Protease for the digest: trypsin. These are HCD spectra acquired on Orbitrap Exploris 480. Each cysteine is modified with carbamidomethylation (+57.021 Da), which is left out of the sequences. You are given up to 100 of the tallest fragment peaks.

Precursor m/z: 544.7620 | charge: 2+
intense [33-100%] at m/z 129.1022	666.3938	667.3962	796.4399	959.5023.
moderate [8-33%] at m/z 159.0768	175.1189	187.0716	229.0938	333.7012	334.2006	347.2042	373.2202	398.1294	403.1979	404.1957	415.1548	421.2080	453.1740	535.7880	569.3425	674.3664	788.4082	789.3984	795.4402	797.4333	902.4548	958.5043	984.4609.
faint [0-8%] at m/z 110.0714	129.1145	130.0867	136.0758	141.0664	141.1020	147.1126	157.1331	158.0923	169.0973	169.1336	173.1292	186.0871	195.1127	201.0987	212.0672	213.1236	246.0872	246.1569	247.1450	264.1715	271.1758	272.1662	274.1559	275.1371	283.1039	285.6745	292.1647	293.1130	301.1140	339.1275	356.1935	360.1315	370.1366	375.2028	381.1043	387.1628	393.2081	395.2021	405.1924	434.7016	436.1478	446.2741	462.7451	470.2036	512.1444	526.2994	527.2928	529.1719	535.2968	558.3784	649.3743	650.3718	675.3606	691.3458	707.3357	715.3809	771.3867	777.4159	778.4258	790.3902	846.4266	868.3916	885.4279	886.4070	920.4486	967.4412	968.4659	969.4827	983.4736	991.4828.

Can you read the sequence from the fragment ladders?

Precursor m/z = 544.7620, charge = 2+, neutral mass = 1087.509 Da.

Take water plus a proton (19.018) as the start and read the y series from the C-terminus:
y1 175.1189: +156.1011 = R
y2 246.1569: +71.0380 = A
y3 347.2042: +101.0473 = T
y4 446.2741: +99.0699 = V
y6 674.3664: +228.0923 = perhaps D + L/I, or E + V, or M + P, or N + N (order unknown)
y7 788.4082: +114.0418 = N
y8 902.4548: +114.0466 = N
Subtracting the last y ion from MH+: 186.06 = perhaps W, or A + D, or E + G (order unknown)

Reading the b ions from the N-terminus, with a proton (1.007) as the start:
b 187.0716: +186.0643 = perhaps W, or A + D, or E + G (order unknown)
b 301.1140: +114.0424 = N
b 415.1548: +114.0408 = N

Together the steps give [186.0643 Da]NN[228.0923 Da]VTAR, with each open stretch written as its mass.

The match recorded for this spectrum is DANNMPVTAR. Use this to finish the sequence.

The gap of 186.0643 is DA, calculated 186.064.
The gap of 228.0923 is MP, calculated 228.093.
Its calculated mass is 1087.508 Da, and the precursor gives 1087.509.

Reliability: 99%
What each peak is: y1 at 175.1189, y2 at 246.1569, y3 at 347.2042, y4 at 446.2741, y5²⁺ at 272.1662, y6 at 674.3664, y7 at 788.4082, y8 at 902.4548, b2 at 187.0716, b3 at 301.1140, b4 at 415.1548, y1-NH3 at 158.0923, y5-NH3 at 526.2994, y7-NH3 at 771.3867, y8-NH3 at 885.4279, b3-H2O at 283.1039, b4-NH3 at 398.1294, b5-NH3 at 529.1719, a2 at 159.0768, a4 at 387.1628, int(NNM) at 360.1315, imm R at 129.1145
Probable second peptide in the scan: KYEPPVPTR, 2+, precursor 543.80. Ions: b2 at 292.1647, y3 at 373.2202, b3 at 421.2080, y5 at 569.3425, y6 at 666.3938, y7 at 795.4402, y8 at 958.5043